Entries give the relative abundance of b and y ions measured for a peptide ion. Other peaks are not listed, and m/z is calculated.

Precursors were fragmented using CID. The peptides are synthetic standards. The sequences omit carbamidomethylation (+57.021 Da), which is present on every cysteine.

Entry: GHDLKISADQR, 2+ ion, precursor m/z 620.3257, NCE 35
  195.088[5] [b2]
  303.178[83] [y2]
  310.115[19] [b3]
  418.204[2] [y3]
  423.199[21] [b4]
  465.772[2] [y8^2]
  489.242[6] [y4]
  523.285[5] [y9^2]
  533.270[4] [b10^2]
  551.294[10] [b5]
  576.274[29] [y5]
  591.815[2] [y10^2]
  664.378[15] [b6]
  689.358[34] [y6]
  751.410[5] [b7]
  817.453[22] [y7]
  822.447[4] [b8]
  930.537[20] [y8]
  937.474[100] [b9]
  1045.564[16] [y9]
  1065.532[7] [b10]

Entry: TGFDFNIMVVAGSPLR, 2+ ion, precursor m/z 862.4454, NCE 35
  385.256[23] [y3]
  421.172[6] [b4]
  472.288[27] [y4]
  529.309[67] [y5]
  568.240[5] [b5]
  600.346[85] [y6]
  652.363[1] [y12^2]
  682.283[5] [b6]
  699.415[74] [y7]
  709.877[2] [y13^2]
  783.411[3] [y14^2]
  795.367[31] [b7]
  798.483[45] [y8]
  811.922[2] [y15^2]
  926.408[12] [b8]
  929.524[100] [y9]
  1025.476[38] [b9]
  1042.608[23] [y10]
  1124.544[41] [b10]
  1156.651[30] [y11]
  1195.582[35] [b11]
  1252.603[16] [b12]
  1303.719[15] [y12]
  1339.635[14] [b13]
  1418.746[6] [y13]
  1549.772[4] [b15]

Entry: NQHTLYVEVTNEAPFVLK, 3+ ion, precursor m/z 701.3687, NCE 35
  243.109[3] [b2]
  260.197[16] [y2]
  297.653[3] [b5^2]
  359.265[4] [y3]
  380.168[2] [b3]
  402.237[2] [y7^2]
  428.719[5] [b7^2]
  459.258[9] [y8^2]
  481.215[3] [b4]
  493.241[39] [b8^2]
  506.334[3] [y4]
  509.782[27] [y9^2]
  542.775[68] [b9^2]
  559.316[16] [y10^2]
  593.299[49] [b10^2]
  594.299[45] [b5]
  603.386[86] [y5]
  623.838[21] [y11^2]
  650.320[29] [b11^2]
  673.372[86] [y12^2]
  674.424[100] [y6]
  714.841[70] [b12^2]
  750.360[91] [b13^2]
  754.903[3] [y13^2]
  757.363[12] [b6]
  798.886[5] [b14^2]
  803.466[43] [y7]
  811.445[2] [y14^2]
  856.431[40] [b7]
  861.969[3] [y15^2]
  872.420[8] [b15^2]
  917.509[54] [y8]
  921.955[90] [b16^2]
  930.499[8] [y16^2]
  978.497[52] [b17^2]
  985.474[32] [b8]
  994.528[3] [y17^2]
  1018.557[34] [y9]
  1084.542[21] [b9]
  1117.625[6] [y10]
  1185.590[5] [b10]
  1246.668[2] [y11]

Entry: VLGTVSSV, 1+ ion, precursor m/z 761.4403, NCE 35
  270.181[4] [b3]
  292.150[7] [y3]
  371.229[30] [b4]
  391.219[12] [y4]
  470.297[100] [b5]
  492.266[19] [y5]
  549.288[39] [y6]
  557.329[26] [b6]
  644.361[46] [b7]
  662.372[16] [y7]

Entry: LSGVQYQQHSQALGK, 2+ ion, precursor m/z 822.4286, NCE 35
  258.145[1] [b3]
  317.218[17] [y3]
  357.213[7] [b4]
  370.706[2] [y7^2]
  388.255[23] [y4]
  485.272[10] [b5]
  498.765[3] [y9^2]
  516.314[10] [y5]
  564.775[2] [b10^2]
  580.296[6] [y10^2]
  603.346[60] [y6]
  628.805[5] [b11^2]
  644.326[18] [y11^2]
  648.335[13] [b6]
  664.323[16] [b12^2]
  693.860[13] [y12^2]
  720.865[7] [b13^2]
  722.371[100] [y13^2]
  740.405[67] [y7]
  749.376[9] [b14^2]
  765.887[43] [y14^2]
  776.394[14] [b7]
  868.464[37] [y8]
  904.452[10] [b8]
  996.522[49] [y9]
  1041.511[38] [b9]
  1128.543[17] [b10]
  1159.585[90] [y10]
  1256.602[24] [b11]
  1287.644[33] [y11]
  1327.639[33] [b12]
  1440.723[54] [b13]
  1443.734[2] [y13]
  1497.745[7] [b14]

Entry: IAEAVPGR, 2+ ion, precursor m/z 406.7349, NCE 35
  185.128[51] [b2]
  232.140[3] [y2]
  314.171[40] [b3]
  329.193[98] [y3]
  350.193[6] [y7^2]
  385.208[27] [b4]
  428.262[40] [y4]
  484.277[50] [b5]
  499.299[48] [y5]
  628.341[100] [y6]
  699.378[13] [y7]

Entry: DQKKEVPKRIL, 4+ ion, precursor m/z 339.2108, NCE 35
  132.102[2] [y1]
  244.093[5] [b2]
  313.721[31] [y5^2]
  315.166[7] [b5^2]
  328.218[21] [y8^3]
  363.255[14] [y6^2]
  364.701[31] [b6^2]
  370.552[38] [b9^3]
  370.917[43] [y9^3]
  401.287[14] [y3]
  408.247[100] [b10^3]
  413.227[7] [b7^2]
  427.777[12] [y7^2]
  491.824[5] [y8^2]
  529.382[2] [y4]
  555.872[5] [y9^2]
  626.435[5] [y5]

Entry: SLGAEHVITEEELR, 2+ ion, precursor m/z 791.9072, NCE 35
  258.145[5] [b3]
  288.203[12] [y2]
  329.182[1] [b4]
  347.680[2] [b7^2]
  404.222[1] [b8^2]
  417.246[6] [y3]
  445.235[1] [y7^2]
  454.745[1] [b9^2]
  458.225[4] [b5]
  494.769[4] [y8^2]
  546.288[16] [y4]
  563.299[14] [y9^2]
  583.788[2] [b11^2]
  595.283[21] [b6]
  627.820[6] [y10^2]
  663.338[11] [y11^2]
  675.331[15] [y5]
  691.849[57] [y12^2]
  694.352[53] [b7]
  704.851[3] [b13^2]
  748.391[12] [y13^2]
  776.378[48] [y6]
  807.436[15] [b8]
  889.463[100] [y7]
  908.484[9] [b9]
  988.531[47] [y8]
  1037.526[7] [b10]
  1125.590[45] [y9]
  1166.569[5] [b11]
  1254.632[11] [y10]
  1295.611[14] [b12]
  1325.670[1] [y11]
  1382.691[6] [y12]
  1408.695[5] [b13]

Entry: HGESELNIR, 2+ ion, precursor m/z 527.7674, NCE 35
  175.119[4] [y1]
  195.088[24] [b2]
  288.203[7] [y2]
  324.130[10] [b3]
  402.246[5] [y3]
  411.162[3] [b4]
  515.330[20] [y4]
  540.205[7] [b5]
  644.373[8] [y5]
  653.289[4] [b6]
  731.405[51] [y6]
  767.332[7] [b7]
  860.447[51] [y7]
  880.416[6] [b8]
  917.469[100] [y8]